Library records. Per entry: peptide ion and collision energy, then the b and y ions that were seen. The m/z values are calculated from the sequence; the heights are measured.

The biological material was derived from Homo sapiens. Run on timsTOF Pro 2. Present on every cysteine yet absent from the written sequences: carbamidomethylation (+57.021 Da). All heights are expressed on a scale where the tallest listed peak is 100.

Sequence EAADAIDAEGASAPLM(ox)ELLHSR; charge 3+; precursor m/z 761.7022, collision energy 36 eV
458.188[46] b_5
512.294[28] y_4
556.300[100] y_9(2+)
571.272[48] b_6
591.819[44] y_10(2+)
635.335[63] y_11(2+)
699.364[31] y_13(2+)
754.421[40] y_6
757.336[27] b_8
763.885[76] y_14(2+)
799.404[80] y_15(2+)
856.917[52] y_16(2+)
886.379[39] b_9
901.456[23] y_7
913.459[65] y_17(2+)
948.978[78] y_18(2+)
1006.491[62] y_19(2+)
1111.593[41] y_9

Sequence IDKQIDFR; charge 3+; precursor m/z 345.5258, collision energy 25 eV
229.118[61] b_2
322.187[100] y_2
437.214[64] y_3
461.243[59] y_7(2+)
485.272[20] b_4
550.298[47] y_4
678.357[30] y_5

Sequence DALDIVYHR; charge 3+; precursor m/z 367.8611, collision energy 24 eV
300.155[55] b_3
415.182[66] b_4
475.241[100] y_3
574.310[46] y_4
687.394[34] y_5
802.421[39] y_6

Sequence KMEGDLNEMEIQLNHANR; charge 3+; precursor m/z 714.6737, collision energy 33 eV
360.199[41] y_3
483.267[100] y_8(2+)
497.258[36] y_4
561.234[24] b_5
611.301[36] y_5
613.309[63] y_10(2+)
674.318[35] b_6
677.830[29] y_11(2+)
724.385[93] y_6
788.361[30] b_7
791.394[39] y_13(2+)
848.907[69] y_14(2+)
852.443[46] y_7
917.403[40] b_8
927.430[63] b_16(2+)
941.939[19] y_16(2+)
965.528[36] y_8
1007.459[51] y_17(2+)
1094.570[47] y_9
1177.486[22] b_10
1290.570[27] b_11

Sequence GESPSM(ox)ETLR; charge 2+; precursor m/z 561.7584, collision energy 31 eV
389.251[23] y_3
518.293[66] y_4
605.224[32] b_6
665.329[11] y_5
752.361[58] y_6
849.413[100] y_7
936.445[27] y_8

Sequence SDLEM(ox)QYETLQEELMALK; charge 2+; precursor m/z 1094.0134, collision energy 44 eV
331.234[55] y_3
445.193[19] b_4
462.274[67] y_4
575.359[48] y_5
592.228[100] b_5
704.401[78] y_6
720.287[46] b_6
833.444[25] y_7
883.350[33] b_7
961.502[39] y_8
1012.393[30] b_8
1074.586[19] y_9
1113.440[24] b_9
1175.634[36] y_10
1226.525[28] b_10
1304.677[19] y_11
1595.799[36] y_13
1612.668[17] b_13

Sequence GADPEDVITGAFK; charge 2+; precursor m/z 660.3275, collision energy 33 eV
244.093[100] b_3
294.181[86] y_2
365.218[74] y_3
422.240[81] y_4
470.188[73] b_5
523.287[80] y_5
585.215[36] b_6
636.372[89] y_6
684.284[78] b_7
735.440[13] y_7
797.368[22] b_8
850.467[68] y_8
898.415[80] b_9
979.509[96] y_9
1076.562[81] y_10
1191.589[54] y_11

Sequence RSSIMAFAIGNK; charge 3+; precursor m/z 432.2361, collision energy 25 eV
261.156[59] y_2
318.177[42] y_3
323.671[45] b_6(2+)
331.172[41] b_3
431.261[81] y_4
444.257[53] b_4
502.298[100] y_5
575.297[54] b_5
646.334[66] b_6
649.367[42] y_6
720.404[45] y_7
793.403[48] b_7
851.444[32] y_8
864.440[23] b_8

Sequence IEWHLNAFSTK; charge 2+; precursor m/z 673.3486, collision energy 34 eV
243.134[46] b_2
335.193[50] y_3
429.213[25] b_3
482.261[47] y_4
553.298[18] y_5
566.272[100] b_4
667.341[39] y_6
679.356[24] b_5
780.425[73] y_7
793.399[35] b_6
864.436[26] b_7
917.484[88] y_8
1011.505[46] b_8
1098.537[22] b_9
1103.563[37] y_9
1199.584[10] b_10
1232.606[34] y_10

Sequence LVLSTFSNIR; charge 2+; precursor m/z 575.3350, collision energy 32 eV
213.160[19] b_2
326.244[48] b_3
413.276[53] b_4
489.278[35] y_4
636.346[83] y_5
661.392[35] b_6
737.394[100] y_6
824.426[73] y_7
937.510[53] y_8
1036.579[26] y_9